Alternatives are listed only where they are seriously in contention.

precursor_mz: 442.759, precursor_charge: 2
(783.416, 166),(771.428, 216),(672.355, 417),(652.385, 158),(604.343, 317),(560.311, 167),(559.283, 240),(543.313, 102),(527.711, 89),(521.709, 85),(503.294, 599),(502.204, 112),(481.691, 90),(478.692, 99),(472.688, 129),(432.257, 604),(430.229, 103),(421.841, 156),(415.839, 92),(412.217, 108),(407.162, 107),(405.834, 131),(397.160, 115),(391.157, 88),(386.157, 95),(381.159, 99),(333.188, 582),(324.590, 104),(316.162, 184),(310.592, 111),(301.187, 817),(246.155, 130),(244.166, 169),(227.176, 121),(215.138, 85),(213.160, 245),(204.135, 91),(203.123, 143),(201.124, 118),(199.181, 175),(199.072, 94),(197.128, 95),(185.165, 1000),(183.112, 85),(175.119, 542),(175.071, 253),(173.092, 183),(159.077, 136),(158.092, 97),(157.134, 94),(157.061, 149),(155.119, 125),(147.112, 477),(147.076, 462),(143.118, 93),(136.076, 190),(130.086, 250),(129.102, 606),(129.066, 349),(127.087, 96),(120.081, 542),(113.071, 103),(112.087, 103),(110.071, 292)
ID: LVEIEPGK
Confidence: 99%
Mods: none
Molecular formula: C40H69N9O13
Monoisotopic mass: 883.5015 Da
Bonds covered: 7 of 7
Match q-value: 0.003
Neutral mass: 883.503 Da
Stretches of unproven order: none
Annotation: y1-H2O (129.102) | y1-NH3 (130.086) | y1 (147.112) | a2 (185.165) | y2 (204.135) | b2 (213.160) | y3 (301.187) | y4-H2O (412.217) | y4 (430.229) | y5 (543.313) | y6 (672.355) | y7 (771.428)

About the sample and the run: The study's record names Homo sapiens and Mus musculus. Conditions of this sample: strain: C57BL/6; material: cerebellum; genotype: wild type; extract: whole tissue lysate (8 M urea); method: Orbitrap Exploris 480. The digesting enzyme was trypsin. Dissociation method: HCD.